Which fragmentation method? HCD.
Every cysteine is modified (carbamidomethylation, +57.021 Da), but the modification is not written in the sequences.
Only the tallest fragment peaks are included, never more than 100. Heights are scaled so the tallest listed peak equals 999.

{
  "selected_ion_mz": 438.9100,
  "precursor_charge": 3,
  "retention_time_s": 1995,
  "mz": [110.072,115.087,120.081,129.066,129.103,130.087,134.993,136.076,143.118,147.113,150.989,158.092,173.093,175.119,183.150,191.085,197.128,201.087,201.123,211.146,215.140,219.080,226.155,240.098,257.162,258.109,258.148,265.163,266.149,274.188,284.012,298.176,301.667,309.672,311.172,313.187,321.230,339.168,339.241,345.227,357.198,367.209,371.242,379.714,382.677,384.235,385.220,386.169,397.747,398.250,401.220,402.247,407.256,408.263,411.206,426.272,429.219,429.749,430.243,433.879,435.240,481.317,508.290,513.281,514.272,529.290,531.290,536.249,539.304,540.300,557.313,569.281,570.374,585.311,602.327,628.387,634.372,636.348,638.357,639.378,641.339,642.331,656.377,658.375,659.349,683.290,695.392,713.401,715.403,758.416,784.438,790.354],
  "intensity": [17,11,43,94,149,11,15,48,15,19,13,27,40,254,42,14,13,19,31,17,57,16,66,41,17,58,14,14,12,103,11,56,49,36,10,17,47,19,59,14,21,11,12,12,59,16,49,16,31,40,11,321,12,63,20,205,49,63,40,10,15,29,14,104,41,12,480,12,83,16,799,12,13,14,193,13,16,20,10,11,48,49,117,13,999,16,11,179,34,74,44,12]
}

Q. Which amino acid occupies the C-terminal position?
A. It is arginine (R).

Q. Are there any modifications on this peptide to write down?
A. The answer is no.

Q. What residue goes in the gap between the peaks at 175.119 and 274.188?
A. A residue mass of 99.068, that of valine (V), matches the observed gap of 99.069.

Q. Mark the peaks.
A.
* 175.119 = y1
* 274.188 = y2
* 402.247 = y3
* 531.290 = y4
* 266.149 = y4++
* 602.327 = y5
* 301.667 = y5++
* 659.349 = y6
* 758.416 = y7
* 379.714 = y7++
* 226.155 = b2
* 339.241 = b3
* 426.272 = b4
* 557.313 = b5
* 656.377 = b6
* 713.401 = b7
* 784.438 = b8
* 158.092 = y1-NH3
* 257.162 = y2-NH3
* 384.235 = y3-H2O
* 385.220 = y3-NH3
* 513.281 = y4-H2O
* 641.339 = y6-H2O
* 321.230 = b3-H2O
* 408.263 = b4-H2O
* 539.304 = b5-H2O
* 695.392 = b7-H2O
* 628.387 = a6
* 129.066 = int. GA
* 173.093 = int. AE-CO
* 183.150 = int. PI-CO
* 191.085 = int. SM-CO
* 201.087 = int. AE
* 201.123 = int. IS
* 211.146 = int. PI
* 219.080 = int. SM
* 240.098 = int. EQ-H2O
* 258.109 = int. EQ
* 298.176 = int. PIS
* 386.169 = int. GAEQ
* 429.219 = int. PISM
* 585.311 = int. PISMVG

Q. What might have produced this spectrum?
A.
* KPISMVGAEQVR, probability 90%

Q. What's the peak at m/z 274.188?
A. You are looking at y2 at m/z 274.188, which corresponds to the last 2 residues (VR), charge 1+.

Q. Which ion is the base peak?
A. At m/z 659.349 the ion is y6, which denotes the last 6 residues (GAEQVR), charge 1+.

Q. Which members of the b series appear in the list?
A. b2, b3, b4, b5, b6, b7 and b8.

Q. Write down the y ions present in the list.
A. y1, y2, y3, y4, y5, y6 and y7.